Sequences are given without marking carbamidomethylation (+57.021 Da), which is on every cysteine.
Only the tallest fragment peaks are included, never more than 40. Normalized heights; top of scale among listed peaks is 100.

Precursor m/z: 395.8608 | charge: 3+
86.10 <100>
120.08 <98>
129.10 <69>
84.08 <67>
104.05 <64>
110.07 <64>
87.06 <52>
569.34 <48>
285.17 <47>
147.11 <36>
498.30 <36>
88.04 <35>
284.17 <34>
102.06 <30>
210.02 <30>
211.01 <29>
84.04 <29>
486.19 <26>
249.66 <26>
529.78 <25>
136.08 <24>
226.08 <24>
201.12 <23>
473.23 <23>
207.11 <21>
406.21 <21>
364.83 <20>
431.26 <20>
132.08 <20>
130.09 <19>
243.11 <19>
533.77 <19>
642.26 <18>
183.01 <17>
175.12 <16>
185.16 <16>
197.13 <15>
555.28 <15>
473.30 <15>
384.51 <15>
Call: NQNEMATLHK (confident)
Elemental formula: C48H80N16O17S; Error: -0.2 ppm; Matched intensity: 61%; Bonds covered: 6 of 9; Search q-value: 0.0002; Observed mass: 1184.561 Da; Order taken from the database: N1-Q2, N3-E4, T7-L8
Peak annotations:
y1	147.11
y2	284.17
y4	498.30
y4(2+)	249.66
y5	569.34
y5(2+)	285.17
b2	243.11
b4	486.19
y1-H2O	129.10
y1-NH3	130.09
y7-H2O(2+)	406.21
b2-NH3	226.08
a1	87.06
imm(E-H2O)	84.04
imm(K-NH3)	84.08
imm(L/I)	86.10
imm(E)	102.06
imm(M)	104.05
imm(H)	110.07

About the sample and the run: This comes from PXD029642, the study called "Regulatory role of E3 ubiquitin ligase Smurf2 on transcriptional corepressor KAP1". Source species: Homo sapiens. HEK293T cells co-transfected (PEI); NP-40 lysis; anti-FLAG (or anti-MYC) immunoprecipitation; urea elution; LC-MS/MS on Q Exactive; Proteome Discoverer searches including GlyGly (ubiquitin remnant) and phospho modifications. Sample conditions: strain: HEK293T; material: cells; genotype: FLAG-KAP1 overexpression. The digesting enzyme was trypsin. Fragment spectra were generated by HCD and measured on Q Exactive.